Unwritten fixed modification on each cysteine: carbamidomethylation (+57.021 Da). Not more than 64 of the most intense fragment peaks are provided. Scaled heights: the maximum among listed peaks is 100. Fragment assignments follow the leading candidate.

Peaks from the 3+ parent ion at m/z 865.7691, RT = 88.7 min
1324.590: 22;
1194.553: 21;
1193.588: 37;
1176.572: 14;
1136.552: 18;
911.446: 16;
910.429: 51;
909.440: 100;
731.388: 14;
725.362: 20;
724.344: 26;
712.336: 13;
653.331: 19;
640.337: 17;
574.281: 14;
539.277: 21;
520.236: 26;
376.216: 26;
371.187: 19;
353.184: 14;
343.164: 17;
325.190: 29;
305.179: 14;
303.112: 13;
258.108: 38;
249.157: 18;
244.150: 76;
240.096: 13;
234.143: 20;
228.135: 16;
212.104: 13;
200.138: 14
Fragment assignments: [(234.143, "y2 +SK"), (305.179, "y3 +A"), (376.216, "y4 +A"), (539.277, "y5 +Y"), (653.331, "y6 +N"), (724.344, "y7 +A"), (909.440, "y9 +GQ"), (1136.552, "y11 +NI"), (1193.588, "y12 +G"), (258.108, "b3 +EGA"), (371.187, "b4 +I"), (1176.572, "y12-17"), (240.096, "b3-18"), (353.184, "b4-18"), (712.336, "b7-17"), (200.138, "internal-IN-28"), (228.135, "internal-IN"), (303.112, "internal-MGN")]
Peptide candidates:
- EGAIINMSSVVGLMGNIGQANYAASK, 90%
Elemental formula: C110H183N31O37S2 | Calculated monoisotopic mass: 2594.2833 Da | Precursor error: +0.9 ppm | From protein: 3-oxoacyl-[acyl-carrier-protein] reductase (fabG, A0A0H2UNR2) | Measured neutral mass: 2594.285 Da

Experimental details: Taxonomy: Streptococcus pneumoniae TIGR4. The proteins were cleaved with trypsin. Recorded on Q Exactive HF.